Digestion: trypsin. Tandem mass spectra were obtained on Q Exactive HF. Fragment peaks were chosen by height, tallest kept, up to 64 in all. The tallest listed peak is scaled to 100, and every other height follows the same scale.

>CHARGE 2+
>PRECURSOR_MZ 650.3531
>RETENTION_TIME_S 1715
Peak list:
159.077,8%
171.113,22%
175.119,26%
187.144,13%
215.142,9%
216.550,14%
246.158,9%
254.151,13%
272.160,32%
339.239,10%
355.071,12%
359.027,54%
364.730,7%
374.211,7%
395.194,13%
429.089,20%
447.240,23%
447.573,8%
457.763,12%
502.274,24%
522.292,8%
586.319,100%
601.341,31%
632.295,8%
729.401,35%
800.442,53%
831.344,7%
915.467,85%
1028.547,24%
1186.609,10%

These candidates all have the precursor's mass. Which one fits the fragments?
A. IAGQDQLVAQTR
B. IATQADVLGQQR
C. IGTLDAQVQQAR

C: IGTLDAQVQQAR.

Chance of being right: 0.99
Labelled peaks:
| m/z | ion |
|---|---|
| 159.077 | internal GT |
| 171.113 | b2 |
| 175.119 | y1 |
| 246.158 | y2 |
| 254.151 | b3-H2O |
| 272.160 | b3 |
| 374.211 | y3 |
| 502.274 | y4 |
| 601.341 | y5 |
| 729.401 | y6 |
| 800.442 | y7 |
| 915.467 | y8 |
| 1028.547 | y9 |
| 1186.609 | y11 |